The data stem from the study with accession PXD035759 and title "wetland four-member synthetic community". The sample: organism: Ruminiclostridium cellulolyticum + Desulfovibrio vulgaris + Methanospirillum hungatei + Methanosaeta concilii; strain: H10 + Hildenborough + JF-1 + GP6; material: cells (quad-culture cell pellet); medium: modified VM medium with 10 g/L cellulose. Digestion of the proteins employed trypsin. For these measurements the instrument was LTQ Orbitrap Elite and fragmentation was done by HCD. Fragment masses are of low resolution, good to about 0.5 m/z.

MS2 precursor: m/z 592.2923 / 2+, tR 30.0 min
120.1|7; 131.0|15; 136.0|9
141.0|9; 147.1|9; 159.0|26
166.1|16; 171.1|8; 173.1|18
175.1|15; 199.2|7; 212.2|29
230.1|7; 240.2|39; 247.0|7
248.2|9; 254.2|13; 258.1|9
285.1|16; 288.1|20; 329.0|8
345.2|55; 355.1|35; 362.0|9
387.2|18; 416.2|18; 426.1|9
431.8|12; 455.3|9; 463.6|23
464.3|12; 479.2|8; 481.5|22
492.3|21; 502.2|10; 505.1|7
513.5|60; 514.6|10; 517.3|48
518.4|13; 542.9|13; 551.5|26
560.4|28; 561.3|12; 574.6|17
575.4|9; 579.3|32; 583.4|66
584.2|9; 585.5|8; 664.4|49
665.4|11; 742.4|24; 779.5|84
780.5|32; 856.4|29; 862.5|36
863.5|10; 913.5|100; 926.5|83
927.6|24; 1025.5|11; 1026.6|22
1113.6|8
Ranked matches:
1. GTVM[Oxidation]DFTQLR (prob. 0.99)
Elemental formula: C50H82N14O17S
Theoretical neutral mass: 1182.5703 Da
Mass error: -0.2 ppm
Matched intensity: 47%
Bond coverage: 8 of 9
Source protein: Aldose 1-epimerase (Ccel_1431, B8I1I7)
Location: 223-232
Taxon: Ruminiclostridium cellulolyticum
Precursor neutral mass: 1182.570 Da
Annotation:
175.1	y1
288.1	y2
416.2	y3
517.3	y4
664.4	y5
779.5	y6
926.5	y7
1025.5	y8
513.5	y8++
159.0	b2
258.1	b3
141.0	b2-H2O
240.2	b3-H2O
387.2	b4-H2O
502.2	b5-H2O
131.0	a2
230.1	a3
583.4	precursor-H2O++
120.1	imm F
518.4	y4 13C
665.4	y5 13C
780.5	y6 13C
927.6	y7 13C